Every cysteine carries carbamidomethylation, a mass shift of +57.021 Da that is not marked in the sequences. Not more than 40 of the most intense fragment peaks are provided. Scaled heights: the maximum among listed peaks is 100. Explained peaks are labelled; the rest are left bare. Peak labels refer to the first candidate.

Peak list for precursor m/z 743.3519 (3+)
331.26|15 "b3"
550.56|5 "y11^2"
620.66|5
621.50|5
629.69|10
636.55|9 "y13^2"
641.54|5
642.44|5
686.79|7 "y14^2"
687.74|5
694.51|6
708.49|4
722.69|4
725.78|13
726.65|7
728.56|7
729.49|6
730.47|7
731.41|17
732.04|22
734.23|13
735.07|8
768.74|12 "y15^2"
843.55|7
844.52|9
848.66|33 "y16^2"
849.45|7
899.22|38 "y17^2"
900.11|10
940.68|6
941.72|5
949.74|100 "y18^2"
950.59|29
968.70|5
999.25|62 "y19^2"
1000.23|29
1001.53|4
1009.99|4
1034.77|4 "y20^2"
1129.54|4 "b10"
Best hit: CAVTTCYTGDNGVLKTPDGAK
Confidence in the match: 90%
Other candidates: none found
Mass error: +4.0 ppm; Precursor neutral mass: 2227.034 Da; Order taken from the database: G9-D10, N11-K21

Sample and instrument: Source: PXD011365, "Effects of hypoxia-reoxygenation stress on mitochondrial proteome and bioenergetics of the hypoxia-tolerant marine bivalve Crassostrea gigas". The specimen is from Magallana gigas. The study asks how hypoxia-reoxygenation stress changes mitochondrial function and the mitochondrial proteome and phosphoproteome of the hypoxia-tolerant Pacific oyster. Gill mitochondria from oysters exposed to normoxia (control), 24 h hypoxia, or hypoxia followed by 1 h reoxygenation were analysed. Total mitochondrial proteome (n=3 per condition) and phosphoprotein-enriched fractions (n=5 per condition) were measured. Digestion of the proteins employed trypsin. Fragment tolerance: 0.5 m/z.